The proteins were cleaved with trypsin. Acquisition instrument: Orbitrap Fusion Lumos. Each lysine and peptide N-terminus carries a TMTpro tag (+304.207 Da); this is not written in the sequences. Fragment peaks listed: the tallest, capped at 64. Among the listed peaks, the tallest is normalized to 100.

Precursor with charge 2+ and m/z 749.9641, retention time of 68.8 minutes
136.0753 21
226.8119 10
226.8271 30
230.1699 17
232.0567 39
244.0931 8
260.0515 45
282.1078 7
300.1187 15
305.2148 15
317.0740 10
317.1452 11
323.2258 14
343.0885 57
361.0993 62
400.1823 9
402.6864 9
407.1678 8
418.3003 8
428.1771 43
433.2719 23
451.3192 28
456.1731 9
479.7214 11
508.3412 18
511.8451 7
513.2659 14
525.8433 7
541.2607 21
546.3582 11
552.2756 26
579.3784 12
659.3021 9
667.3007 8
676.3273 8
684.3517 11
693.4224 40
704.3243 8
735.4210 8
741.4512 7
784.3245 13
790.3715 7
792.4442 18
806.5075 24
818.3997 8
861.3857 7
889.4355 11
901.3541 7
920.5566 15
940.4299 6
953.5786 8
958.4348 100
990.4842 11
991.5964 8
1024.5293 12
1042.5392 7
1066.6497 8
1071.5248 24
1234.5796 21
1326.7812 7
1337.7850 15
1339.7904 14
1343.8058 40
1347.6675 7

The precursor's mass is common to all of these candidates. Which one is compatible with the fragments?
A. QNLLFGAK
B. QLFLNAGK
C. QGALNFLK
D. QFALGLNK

(B)
The matched b and y ions number 5 for A, 11 for B, 3 for C and 3 for D.

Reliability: 0.99
Identified fragments: cleaved tag 305.2148, b1 433.2719, y1 451.3192, y2 508.3412, b2 546.3582, y3 579.3784, b3 693.4224, p-NH3^2 741.4512, b4 806.5075, b5 920.5566, y6 953.5786, b6 991.5964, y7 1066.6497